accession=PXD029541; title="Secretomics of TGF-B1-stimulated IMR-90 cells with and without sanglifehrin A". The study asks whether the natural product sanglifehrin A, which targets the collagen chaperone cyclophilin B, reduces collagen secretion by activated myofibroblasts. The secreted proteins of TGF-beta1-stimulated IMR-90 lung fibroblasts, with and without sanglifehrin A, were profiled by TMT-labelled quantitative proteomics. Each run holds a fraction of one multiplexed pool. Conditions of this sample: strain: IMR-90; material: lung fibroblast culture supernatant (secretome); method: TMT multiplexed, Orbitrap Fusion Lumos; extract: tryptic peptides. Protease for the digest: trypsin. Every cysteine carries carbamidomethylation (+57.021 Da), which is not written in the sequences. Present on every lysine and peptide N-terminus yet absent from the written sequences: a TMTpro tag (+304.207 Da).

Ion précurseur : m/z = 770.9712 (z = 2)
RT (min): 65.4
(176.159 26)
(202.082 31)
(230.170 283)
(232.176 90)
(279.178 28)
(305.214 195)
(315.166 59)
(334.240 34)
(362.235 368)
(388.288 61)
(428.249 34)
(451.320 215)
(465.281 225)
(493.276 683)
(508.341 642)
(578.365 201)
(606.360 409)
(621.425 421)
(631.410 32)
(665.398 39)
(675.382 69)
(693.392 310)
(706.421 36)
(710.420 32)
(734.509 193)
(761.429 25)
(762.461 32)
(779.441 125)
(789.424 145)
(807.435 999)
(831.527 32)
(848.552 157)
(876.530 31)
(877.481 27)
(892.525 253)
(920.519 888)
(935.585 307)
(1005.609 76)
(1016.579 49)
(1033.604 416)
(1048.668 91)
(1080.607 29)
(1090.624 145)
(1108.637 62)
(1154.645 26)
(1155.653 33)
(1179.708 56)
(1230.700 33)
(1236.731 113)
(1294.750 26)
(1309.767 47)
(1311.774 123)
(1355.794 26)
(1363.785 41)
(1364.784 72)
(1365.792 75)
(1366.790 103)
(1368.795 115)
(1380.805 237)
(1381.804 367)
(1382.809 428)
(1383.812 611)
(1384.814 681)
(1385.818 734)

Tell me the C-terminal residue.
Lysine, K.

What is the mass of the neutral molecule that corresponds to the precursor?
1539.928 Da = 2 × (m/z − 1.00728).

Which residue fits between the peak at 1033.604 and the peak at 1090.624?
The separation is 57.020, consistent with glycine (G) at residue mass 57.021.

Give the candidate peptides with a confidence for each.
#1 GMISNLLGK (confident, 99%)

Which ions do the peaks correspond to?
- y1, 451.320
- y2, 508.341
- y3, 621.425
- y4, 734.509
- y5, 848.552
- y6, 935.585
- y7, 1048.668
- y8, 1179.708
- b1, 362.235
- b2, 493.276
- b3, 606.360
- b4, 693.392
- b5, 807.435
- b6, 920.519
- b7, 1033.604
- b8, 1090.624
- y5-17, 831.527
- b4-18, 675.382
- b5-18, 789.424
- b7-17, 1016.579
- a1, 334.240
- a2, 465.281
- a3, 578.365
- a4, 665.398
- a5, 779.441
- a6, 892.525
- a7, 1005.609
- parent-17^2+, 762.461
- SN internal, 202.082
- ISN internal, 315.166
- ISNL internal, 428.249
- tag ion, 305.214

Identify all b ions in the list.
b1, b2, b3, b4, b5, b6, b7 and b8.